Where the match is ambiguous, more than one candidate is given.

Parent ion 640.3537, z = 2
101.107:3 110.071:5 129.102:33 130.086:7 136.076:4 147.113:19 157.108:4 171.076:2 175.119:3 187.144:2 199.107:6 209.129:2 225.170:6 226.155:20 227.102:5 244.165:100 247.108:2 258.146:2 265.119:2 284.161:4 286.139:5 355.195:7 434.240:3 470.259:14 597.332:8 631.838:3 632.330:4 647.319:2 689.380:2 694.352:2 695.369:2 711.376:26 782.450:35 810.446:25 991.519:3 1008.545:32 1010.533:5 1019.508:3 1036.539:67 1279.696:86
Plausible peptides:
- RLPTENVPEPK, probability 0.99
Chemical formula: C56H94N16O18
Theoretical neutral mass: 1278.6932 Da
Source protein: 60S ribosomal protein L20 (DASC09_049440, A0AAV5QSZ6)
Annotated peaks:
m/z 101.107: K immonium
m/z 129.102: y1-H2O
m/z 130.086: y1-NH3
m/z 147.113: y1
m/z 199.107: internal PT
m/z 226.155: y2-H2O
m/z 227.102: internal PE
m/z 244.165: y2
m/z 355.195: y3-H2O
m/z 470.259: y4
m/z 597.332: b5
m/z 631.838: prec-NH3++
m/z 694.352: b6-NH3
m/z 711.376: b6
m/z 782.450: a7
m/z 810.446: b7
m/z 1008.545: a9
m/z 1019.508: b9-NH3
m/z 1036.539: b9
m/z 1279.696: prec

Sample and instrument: Sample: Saccharomycopsis capsularis. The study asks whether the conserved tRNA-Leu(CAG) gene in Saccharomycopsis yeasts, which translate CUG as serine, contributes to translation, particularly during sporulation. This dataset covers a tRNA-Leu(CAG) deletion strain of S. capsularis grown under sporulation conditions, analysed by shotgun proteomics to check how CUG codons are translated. The sample: strain: NRRL Y-17639; genotype: tRNA-Leu(CAG) deletion; material: cells; treatment: sporulation condition; medium: YM agar; time: 24 days at 25 °C. The sample was digested using trypsin. Acquisition was done on Q Exactive. Charge deconvolution was applied to those fragments whose charge was readable.